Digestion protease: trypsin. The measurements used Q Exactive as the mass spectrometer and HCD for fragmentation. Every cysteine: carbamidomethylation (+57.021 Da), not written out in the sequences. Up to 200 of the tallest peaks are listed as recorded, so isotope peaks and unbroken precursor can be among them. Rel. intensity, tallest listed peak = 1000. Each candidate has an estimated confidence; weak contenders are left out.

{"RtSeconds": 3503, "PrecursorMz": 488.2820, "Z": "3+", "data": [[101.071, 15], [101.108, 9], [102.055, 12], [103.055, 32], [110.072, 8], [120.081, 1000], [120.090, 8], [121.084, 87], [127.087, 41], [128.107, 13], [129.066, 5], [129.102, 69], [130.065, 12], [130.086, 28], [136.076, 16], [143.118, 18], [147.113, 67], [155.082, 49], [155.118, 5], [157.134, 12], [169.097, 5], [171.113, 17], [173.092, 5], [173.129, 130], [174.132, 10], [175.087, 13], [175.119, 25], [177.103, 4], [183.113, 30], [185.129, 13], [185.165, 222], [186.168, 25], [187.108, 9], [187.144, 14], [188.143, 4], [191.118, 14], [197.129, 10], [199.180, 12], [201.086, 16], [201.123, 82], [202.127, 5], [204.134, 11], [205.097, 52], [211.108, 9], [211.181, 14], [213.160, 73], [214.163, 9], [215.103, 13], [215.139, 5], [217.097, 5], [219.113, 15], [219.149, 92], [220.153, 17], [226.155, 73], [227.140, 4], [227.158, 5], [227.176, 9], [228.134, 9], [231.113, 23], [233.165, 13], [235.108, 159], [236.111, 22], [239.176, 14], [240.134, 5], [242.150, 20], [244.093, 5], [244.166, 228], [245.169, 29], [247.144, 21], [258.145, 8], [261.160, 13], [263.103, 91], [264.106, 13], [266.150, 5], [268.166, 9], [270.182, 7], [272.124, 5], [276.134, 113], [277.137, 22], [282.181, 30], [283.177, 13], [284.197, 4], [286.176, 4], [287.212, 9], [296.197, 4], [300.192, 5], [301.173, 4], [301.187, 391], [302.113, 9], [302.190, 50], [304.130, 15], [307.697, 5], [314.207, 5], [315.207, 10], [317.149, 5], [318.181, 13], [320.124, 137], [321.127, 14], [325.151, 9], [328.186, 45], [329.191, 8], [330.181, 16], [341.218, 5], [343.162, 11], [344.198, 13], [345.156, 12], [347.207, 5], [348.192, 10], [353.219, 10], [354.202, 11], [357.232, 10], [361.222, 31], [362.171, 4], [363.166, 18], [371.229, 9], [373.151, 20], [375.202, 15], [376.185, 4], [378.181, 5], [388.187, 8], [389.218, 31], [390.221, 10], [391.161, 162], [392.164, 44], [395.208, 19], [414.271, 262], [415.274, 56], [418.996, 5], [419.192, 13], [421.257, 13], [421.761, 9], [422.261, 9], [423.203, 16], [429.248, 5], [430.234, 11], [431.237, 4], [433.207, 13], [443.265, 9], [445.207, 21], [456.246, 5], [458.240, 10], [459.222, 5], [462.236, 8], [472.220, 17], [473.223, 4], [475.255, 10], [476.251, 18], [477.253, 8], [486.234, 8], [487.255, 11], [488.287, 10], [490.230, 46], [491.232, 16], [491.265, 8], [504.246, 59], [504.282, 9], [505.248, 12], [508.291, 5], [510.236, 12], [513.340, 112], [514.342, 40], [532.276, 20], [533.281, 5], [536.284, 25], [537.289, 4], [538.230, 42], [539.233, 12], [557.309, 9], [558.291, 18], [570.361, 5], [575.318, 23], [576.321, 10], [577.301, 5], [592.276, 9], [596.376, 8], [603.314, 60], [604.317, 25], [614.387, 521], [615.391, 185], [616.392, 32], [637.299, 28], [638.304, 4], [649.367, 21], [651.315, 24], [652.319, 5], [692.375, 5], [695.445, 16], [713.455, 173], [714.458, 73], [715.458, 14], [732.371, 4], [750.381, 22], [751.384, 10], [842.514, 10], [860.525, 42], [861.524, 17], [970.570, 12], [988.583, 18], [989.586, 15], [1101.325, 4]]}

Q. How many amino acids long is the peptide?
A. 14 residues long.

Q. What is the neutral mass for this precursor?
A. 1461.824 Da, i.e. (m/z − 1.00728) × 3.

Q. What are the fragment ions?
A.
101.071,int. GA-CO
101.108,imm. K
120.081,imm. F
121.084,imm. F isotope
127.087,int. GP-CO
129.066,int. GA
129.102,y1-H2O
130.086,y1-NH3
143.118,int. LG-CO
147.113,y1
155.082,int. GP
171.113,int. LG
173.129,int. VT-CO
174.132,int. VT-CO isotope
177.103,int. FG-CO
183.113,int. VT-H2O
185.165,a2
186.168,a2 isotope
187.108,int. VD-CO
191.118,int. AF-CO
201.123,int. VT
202.127,int. VT isotope
205.097,int. FG
213.160,b2
214.163,b2 isotope
215.103,int. VD
219.113,int. AF
219.149,int. FV-CO
220.153,int. FV-CO isotope
226.155,y2-H2O
227.140,y2-NH3
227.158,y2-H2O isotope
235.108,int. DF-CO
236.111,int. DF-CO isotope
244.166,y2
245.169,y2 isotope
247.144,int. FV
263.103,int. DF
264.106,int. DF isotope
268.166,int. LGP
270.182,int. VLG
276.134,int. FGA
277.137,int. FGA isotope
283.177,y3-H2O
296.197,int. TVL-H2O
300.192,a3
301.187,y3
302.190,y3 isotope
307.697,y6++
314.207,int. TVL
318.181,int. AFV
320.124,int. DFG
321.127,int. DFG isotope
328.186,b3
329.191,b3 isotope
330.181,int. FVT-H2O
348.192,int. FVT
357.232,y7++
362.171,int. VDF
371.229,int. TVLG
375.202,int. GAFV
391.161,int. DFGA
392.164,int. DFGA isotope
414.271,y4
415.274,y4 isotope
419.192,int. VDFG
423.203,int. FGAF
475.255,b4
504.282,a5
513.340,y5
514.342,y5 isotope
532.276,b5
533.281,b5 isotope
575.318,a6
576.321,a6 isotope
596.376,y6-H2O
603.314,b6
604.317,b6 isotope
614.387,y6
615.391,y6 isotope
616.392,y6 2nd isotope
695.445,y7-H2O
713.455,y7
714.458,y7 isotope
715.458,y7 2nd isotope
732.371,b7-H2O
750.381,b7
751.384,b7 isotope
842.514,y8-H2O
860.525,y8
861.524,y8 isotope
970.570,y10-H2O
988.583,y10
989.586,y10 isotope

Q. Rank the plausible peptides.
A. IVDFGAFVTVLGPK
Estimated confidence: 0.99
Runners-up: none